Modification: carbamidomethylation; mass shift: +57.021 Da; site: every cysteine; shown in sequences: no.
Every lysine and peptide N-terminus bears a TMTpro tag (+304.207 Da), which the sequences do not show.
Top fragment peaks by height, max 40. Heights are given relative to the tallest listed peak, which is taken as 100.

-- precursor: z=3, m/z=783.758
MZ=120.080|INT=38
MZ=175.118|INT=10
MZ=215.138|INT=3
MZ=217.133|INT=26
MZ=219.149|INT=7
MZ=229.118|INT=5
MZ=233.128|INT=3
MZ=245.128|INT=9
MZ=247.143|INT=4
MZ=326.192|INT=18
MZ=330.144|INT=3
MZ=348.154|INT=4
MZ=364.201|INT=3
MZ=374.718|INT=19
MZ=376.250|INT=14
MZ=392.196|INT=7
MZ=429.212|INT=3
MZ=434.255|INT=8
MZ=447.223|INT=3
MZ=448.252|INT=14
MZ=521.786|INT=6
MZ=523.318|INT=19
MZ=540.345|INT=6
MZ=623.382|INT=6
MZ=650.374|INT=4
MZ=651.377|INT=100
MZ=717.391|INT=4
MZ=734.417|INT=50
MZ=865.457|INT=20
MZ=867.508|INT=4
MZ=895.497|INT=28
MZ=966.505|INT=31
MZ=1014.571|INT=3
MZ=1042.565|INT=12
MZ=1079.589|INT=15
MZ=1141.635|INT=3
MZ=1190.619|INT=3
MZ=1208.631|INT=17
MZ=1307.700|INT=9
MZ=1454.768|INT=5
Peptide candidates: {"AFQPFFVELTMPYSVIR": "almost certain, 99%"}
Mods: only the fixed ones
Formula: C107[13C]7H170N22[15N]2O27S
Explained intensity: 85%
Bond coverage: 11 of 16
Fragment assignments: 120.080 -> F immonium, 175.118 -> y1, 215.138 -> int(LT), 217.133 -> int(PF-CO), 219.149 -> int(FV-CO), 229.118 -> int(VE), 245.128 -> int(PF), 247.143 -> int(FV), 330.144 -> int(PYS-H2O), 348.154 -> int(PYS), 376.250 -> b1, 392.196 -> int(PFF), 447.223 -> int(PYSV), 523.318 -> b2, 623.382 -> a3, 651.377 -> b3, 717.391 -> y6-NH3, 734.417 -> y6, 865.457 -> y7, 867.508 -> a5, 895.497 -> b5, 966.505 -> y8, 1014.571 -> a6, 1042.565 -> b6, 1079.589 -> y9, 1141.635 -> b7, 1190.619 -> y10-H2O, 1208.631 -> y10, 1307.700 -> y11, 1454.768 -> y12

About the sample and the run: Taxon: Homo sapiens. The proteins had been digested by trypsin. Fragmentation by HCD; spectra measured on Orbitrap Exploris 480.